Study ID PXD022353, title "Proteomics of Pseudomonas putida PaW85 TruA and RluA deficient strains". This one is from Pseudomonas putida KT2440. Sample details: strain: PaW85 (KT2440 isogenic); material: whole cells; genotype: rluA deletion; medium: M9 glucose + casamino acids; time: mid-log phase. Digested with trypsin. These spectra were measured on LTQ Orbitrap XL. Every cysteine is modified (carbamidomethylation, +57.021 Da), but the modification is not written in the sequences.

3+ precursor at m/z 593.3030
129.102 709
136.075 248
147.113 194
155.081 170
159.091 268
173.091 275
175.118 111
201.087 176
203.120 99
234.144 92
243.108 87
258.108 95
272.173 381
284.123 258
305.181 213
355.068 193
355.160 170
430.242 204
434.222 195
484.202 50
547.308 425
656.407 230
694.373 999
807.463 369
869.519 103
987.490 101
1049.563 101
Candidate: EATAEQVNQLFLEASK (0.99)
Chemical formula: C77H124N20O28
Calculated monoisotopic mass: 1776.8894 Da
Mass error: -1.2 ppm
Explained intensity: 68%
Bond coverage: 9 of 15
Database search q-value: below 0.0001
Precursor neutral mass: 1776.887 Da
Matched peaks:
129.102 709 y1-H2O
136.075 248 none
147.113 194 y1
155.081 170 none
159.091 268 none
173.091 275 a2
175.118 111 none
201.087 176 b2
203.120 99 none
234.144 92 y2
243.108 87 int(NQ)
258.108 95 int(EQ)
272.173 381 none
284.123 258 b3-H2O
305.181 213 y3
355.068 193 none
355.160 170 b4-H2O
430.242 204 none
434.222 195 y4
484.202 50 b5-H2O
547.308 425 y5
656.407 230 none
694.373 999 y6
807.463 369 y7
869.519 103 none
987.490 101 none
1049.563 101 y9